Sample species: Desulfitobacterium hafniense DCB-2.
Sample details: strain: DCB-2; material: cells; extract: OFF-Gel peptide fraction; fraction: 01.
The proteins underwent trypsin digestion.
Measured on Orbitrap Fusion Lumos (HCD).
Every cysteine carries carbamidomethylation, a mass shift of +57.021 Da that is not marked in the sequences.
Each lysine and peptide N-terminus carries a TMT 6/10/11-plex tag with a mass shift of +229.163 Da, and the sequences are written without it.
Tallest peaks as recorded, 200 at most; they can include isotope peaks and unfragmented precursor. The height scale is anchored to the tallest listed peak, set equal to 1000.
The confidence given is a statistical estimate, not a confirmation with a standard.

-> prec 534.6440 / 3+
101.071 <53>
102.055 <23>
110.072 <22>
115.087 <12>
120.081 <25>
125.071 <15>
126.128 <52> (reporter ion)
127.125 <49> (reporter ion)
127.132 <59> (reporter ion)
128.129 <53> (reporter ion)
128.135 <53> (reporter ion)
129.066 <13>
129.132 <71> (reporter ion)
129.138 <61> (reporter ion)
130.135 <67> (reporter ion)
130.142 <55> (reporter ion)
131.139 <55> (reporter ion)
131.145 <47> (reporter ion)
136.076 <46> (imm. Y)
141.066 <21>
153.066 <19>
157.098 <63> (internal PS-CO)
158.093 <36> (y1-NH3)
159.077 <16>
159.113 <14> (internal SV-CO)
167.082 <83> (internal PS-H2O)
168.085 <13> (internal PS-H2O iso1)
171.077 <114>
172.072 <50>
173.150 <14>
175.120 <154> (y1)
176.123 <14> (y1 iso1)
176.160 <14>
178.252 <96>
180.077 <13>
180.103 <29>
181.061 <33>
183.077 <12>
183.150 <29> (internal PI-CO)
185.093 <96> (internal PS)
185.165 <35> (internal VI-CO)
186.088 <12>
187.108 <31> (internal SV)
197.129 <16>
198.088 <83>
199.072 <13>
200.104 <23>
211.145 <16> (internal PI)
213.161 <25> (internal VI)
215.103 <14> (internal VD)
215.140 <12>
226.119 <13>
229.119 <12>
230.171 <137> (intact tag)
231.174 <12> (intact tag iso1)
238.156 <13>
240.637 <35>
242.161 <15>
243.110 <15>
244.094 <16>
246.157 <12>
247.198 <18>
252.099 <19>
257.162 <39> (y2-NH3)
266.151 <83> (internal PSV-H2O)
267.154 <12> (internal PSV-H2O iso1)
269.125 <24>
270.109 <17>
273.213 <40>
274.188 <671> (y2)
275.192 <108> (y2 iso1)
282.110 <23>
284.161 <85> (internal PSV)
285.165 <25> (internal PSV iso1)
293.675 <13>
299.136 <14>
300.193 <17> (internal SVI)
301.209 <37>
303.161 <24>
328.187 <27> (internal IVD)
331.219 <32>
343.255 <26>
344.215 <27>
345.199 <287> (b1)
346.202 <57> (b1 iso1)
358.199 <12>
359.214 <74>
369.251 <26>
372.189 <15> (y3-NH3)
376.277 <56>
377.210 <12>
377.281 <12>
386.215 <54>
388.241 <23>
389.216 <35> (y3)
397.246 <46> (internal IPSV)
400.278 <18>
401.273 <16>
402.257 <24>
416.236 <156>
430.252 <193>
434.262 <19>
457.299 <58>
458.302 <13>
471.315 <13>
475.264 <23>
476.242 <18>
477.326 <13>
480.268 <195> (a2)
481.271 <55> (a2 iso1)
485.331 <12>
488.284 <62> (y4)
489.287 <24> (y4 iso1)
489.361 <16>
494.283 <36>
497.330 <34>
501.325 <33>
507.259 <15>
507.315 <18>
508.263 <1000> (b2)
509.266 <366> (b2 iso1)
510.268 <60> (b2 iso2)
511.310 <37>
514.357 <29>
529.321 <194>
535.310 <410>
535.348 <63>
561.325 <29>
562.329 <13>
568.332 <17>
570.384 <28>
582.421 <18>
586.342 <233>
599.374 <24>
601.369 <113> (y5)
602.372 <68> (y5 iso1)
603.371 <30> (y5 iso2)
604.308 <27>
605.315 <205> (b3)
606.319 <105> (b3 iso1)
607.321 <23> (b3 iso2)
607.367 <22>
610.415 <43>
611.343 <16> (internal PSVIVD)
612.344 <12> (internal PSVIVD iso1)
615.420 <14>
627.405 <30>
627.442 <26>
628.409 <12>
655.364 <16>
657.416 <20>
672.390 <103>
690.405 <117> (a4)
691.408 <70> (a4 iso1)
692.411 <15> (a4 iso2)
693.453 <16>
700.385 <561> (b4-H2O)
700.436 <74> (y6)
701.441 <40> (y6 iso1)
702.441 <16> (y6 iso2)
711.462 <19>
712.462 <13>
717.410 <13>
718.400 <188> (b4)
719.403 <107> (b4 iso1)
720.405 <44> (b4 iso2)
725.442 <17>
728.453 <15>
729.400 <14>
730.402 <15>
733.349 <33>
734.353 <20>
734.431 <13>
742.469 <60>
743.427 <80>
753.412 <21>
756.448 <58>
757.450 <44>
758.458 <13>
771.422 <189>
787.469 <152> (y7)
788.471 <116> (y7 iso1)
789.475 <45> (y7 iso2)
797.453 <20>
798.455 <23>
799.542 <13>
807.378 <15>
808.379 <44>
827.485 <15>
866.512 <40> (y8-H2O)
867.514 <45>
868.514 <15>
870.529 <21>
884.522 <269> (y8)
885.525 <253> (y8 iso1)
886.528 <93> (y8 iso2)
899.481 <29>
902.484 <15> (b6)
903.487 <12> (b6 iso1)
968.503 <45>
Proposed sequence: DYPIPSVIVDVR (secure)
Mods: only the fixed ones
Formula: C71[13C]4H121N16[15N]O21
Bond coverage: 11 of 11
Source protein: CheC, inhibitor of MCP methylation / FliN fusion protein (Dhaf_4142, B8FTQ8)
Residues: 82-93
Protein's organism: Desulfitobacterium hafniense
Precursor neutral mass: 1600.910 Da